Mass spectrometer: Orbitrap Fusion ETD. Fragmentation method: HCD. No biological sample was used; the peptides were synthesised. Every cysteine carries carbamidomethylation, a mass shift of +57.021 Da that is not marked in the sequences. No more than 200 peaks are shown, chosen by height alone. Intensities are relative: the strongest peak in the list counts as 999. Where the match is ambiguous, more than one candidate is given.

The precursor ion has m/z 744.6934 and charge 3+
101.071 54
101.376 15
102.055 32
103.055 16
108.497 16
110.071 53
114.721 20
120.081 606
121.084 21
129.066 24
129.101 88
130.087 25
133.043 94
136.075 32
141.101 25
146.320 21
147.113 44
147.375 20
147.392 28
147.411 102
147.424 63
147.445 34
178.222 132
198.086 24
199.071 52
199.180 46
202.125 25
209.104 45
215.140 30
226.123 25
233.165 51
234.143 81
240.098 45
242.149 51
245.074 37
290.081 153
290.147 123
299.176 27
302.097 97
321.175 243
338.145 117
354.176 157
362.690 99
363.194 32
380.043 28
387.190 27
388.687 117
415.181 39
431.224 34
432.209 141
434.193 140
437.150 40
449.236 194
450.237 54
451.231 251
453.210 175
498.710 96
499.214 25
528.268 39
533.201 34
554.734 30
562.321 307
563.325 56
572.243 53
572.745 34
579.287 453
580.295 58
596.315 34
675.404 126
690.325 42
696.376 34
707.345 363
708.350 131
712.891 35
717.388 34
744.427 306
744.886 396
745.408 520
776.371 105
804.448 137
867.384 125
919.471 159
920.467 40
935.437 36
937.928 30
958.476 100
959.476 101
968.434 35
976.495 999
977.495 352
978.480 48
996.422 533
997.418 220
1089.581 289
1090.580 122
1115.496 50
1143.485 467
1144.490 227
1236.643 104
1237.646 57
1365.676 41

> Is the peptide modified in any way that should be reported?
No reportable modification.

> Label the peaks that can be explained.
y(1) +K: 147.113
y(2) +S: 234.143
y(3) +S: 321.175
y(4) +Q: 449.236
y(5) +L: 562.321
y(6) +I: 675.404
y(7) +E: 804.448
y(8) +D: 919.471
y(9) +G: 976.495
y(10) +L: 1089.581
y(11) +F: 1236.643
y(12) +E: 1365.676
b(2) +HA: 209.104
b(3) +E: 338.145
b(4) +L: 451.231
b(4)^2: 226.123
b(5) +Q: 579.287
b(5)^2: 290.147
b(6) +Q: 707.345
b(6)^2: 354.176
b(7) +C: 867.384
b(7)^2: 434.193
b(8) +E: 996.422
b(8)^2: 498.710
b(9) +F: 1143.485
b(9)^2: 572.243
y(1)-H2O: 129.101
y(1)-NH3: 130.087
y(4)-H2O: 431.224
y(4)-NH3: 432.209
y(9)-H2O: 958.476
y(9)-NH3: 959.476
b(6)-NH3: 690.325
a(8): 968.434
a(9): 1115.496
int LQ: 242.149
int DE: 245.074
int CE: 290.081
int GDE: 302.097
int LGDE: 415.181
int CEF: 437.150
immonium Q: 101.071
immonium E: 102.055
immonium H: 110.071
immonium F: 120.081
immonium C(cam): 133.043
immonium F+i: 121.084
y(4)+i: 450.237
b(8)^2+i: 499.214
y(5)+i: 563.325
b(9)^2+i: 572.745
b(5)+i: 580.295
b(6)+i: 708.350
y(8)+i: 920.467
y(9)+i: 977.495
b(8)+i: 997.418
y(10)+i: 1090.580
b(9)+i: 1144.490
y(11)+i: 1237.646

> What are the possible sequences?
HAELQQCEFLGDEILQSSK
Match probability: 0.99
Other candidates: none in contention

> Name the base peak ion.
The ion y(9) gives the peak at m/z 976.495; it corresponds to the last 9 residues (GDEILQSSK), charge 1+.

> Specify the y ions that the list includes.
y1, y2, y3, y4, y5, y6, y7, y8, y9, y10, y11 and y12.